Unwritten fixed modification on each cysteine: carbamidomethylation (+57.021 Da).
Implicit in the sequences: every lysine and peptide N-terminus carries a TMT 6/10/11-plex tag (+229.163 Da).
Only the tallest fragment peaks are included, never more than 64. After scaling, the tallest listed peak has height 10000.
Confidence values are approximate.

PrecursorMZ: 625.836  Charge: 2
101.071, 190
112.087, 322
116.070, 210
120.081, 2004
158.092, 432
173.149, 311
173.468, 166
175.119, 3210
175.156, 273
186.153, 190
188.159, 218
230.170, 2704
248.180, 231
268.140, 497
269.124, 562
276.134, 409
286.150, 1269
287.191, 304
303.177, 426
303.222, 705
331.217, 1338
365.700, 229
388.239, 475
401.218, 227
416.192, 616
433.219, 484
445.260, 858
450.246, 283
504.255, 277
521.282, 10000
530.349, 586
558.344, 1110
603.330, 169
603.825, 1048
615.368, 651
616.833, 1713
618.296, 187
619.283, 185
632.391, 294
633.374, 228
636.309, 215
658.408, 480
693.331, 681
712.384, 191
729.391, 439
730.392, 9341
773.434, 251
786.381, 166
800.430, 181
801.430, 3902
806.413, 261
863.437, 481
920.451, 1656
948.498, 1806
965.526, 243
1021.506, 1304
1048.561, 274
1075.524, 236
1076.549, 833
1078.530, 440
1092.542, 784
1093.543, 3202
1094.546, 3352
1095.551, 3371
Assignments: y1 +R = 175.119 | y2 +Q = 303.177 | y3 +F = 450.246 | y4 +A = 521.282 | y5 +D = 636.309 | y6 +G = 693.331 | y7 +L = 806.413 | y8 +G = 863.437 | y9 +G = 920.451 | b1 +T = 331.217 | b2 +G = 388.239 | b3 +G = 445.260 | b4 +L = 558.344 | b5 +G = 615.368 | b6 +D = 730.392 | b7 +A = 801.430 | b8 +F = 948.498 | b9 +Q = 1076.549 | y1-NH3 = 158.092 | y2-NH3 = 286.150 | y3-NH3 = 433.219 | y4-NH3 = 504.255 | y5-H2O = 618.296 | y5-NH3 = 619.283 | b6-H2O = 712.384 | a1 = 303.222 | a4 = 530.349 | a7 = 773.434 | a9 = 1048.561 | precursor-H2O²⁺ = 616.833 | int. FQ = 276.134 | Imm-Q = 101.071 | Imm-R-NH3 = 112.087 | Imm-F = 120.081 | whole tag = 230.170
Best match: TGGLGDAFQR
Reliability: secure
Mods: only the fixed ones
Theoretical neutral mass: 1249.6618 Da
Share of listed intensity explained: 71%
Source protein: ATPase inhibitor, mitochondrial (CTHT_0054400, G0SBQ4)
Position in protein: 38-47
Species: Chaetomium thermophilum
Observed mass: 1249.657 Da

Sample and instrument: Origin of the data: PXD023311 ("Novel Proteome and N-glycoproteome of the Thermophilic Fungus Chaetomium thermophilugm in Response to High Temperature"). Sample organism: Thermochaetoides thermophila. Proteins were cut into peptides with trypsin. The measurements used Q Exactive Plus as the mass spectrometer and HCD for fragmentation.